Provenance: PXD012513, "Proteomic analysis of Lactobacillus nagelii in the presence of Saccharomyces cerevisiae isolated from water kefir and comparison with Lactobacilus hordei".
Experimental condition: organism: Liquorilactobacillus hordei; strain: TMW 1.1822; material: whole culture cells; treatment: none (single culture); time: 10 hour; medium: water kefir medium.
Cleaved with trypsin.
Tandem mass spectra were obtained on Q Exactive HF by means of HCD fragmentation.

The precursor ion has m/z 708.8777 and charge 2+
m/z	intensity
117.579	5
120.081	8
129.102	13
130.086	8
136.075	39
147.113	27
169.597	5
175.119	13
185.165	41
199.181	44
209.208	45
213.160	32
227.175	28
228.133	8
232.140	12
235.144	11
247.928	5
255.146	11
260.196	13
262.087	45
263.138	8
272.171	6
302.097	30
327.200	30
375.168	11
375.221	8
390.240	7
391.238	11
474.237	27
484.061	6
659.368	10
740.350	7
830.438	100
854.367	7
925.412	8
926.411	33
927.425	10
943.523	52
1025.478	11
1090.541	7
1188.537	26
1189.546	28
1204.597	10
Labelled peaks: [(147.113, "y1"), (260.196, "y2"), (375.221, "y3"), (659.368, "y6"), (830.438, "y8"), (943.523, "y9"), (1090.541, "y10"), (1204.597, "y11"), (213.160, "b2"), (327.200, "b3"), (474.237, "b4"), (129.102, "y1-H2O"), (130.086, "y1-NH3"), (185.165, "a2"), (228.133, "int. NI"), (262.087, "int. NM(ox)"), (375.168, "int. NM(ox)I")]
Peptide: IVNM(ox)IGNGNIDLK
Confidence: almost certain, 99%
Elemental formula: C60H105N17O20S | Calculated mass: 1415.7443 Da | Share of listed intensity explained: 51% | Neutral mass: 1415.741 Da | Order not fixed by the main ion series: I1-V2, G6-N7, G8-I10